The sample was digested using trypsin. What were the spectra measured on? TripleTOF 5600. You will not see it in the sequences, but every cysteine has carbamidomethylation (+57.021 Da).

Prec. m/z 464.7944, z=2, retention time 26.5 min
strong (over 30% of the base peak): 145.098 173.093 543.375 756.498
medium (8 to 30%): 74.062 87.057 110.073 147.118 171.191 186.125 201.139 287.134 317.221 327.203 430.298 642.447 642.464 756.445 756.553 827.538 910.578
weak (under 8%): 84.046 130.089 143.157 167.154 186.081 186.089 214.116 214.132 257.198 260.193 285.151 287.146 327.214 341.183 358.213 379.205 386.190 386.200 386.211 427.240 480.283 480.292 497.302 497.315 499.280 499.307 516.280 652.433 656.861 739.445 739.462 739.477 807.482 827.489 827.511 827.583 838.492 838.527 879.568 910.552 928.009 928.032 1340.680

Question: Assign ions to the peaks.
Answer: a2 = 145.098 | b2 = 173.093 | internal NV = 214.116 | y2 = 260.193 | b3 = 287.134 | y3 = 317.221 | internal NVL = 327.203 | b4 = 386.200 | y4 = 430.298 | b5 = 499.280 | y5 = 543.375 | y6 = 642.447 | y7-NH3 = 739.477 | y7 = 756.498 | y8 = 827.538

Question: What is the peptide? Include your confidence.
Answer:
* TANVLIGLK	99%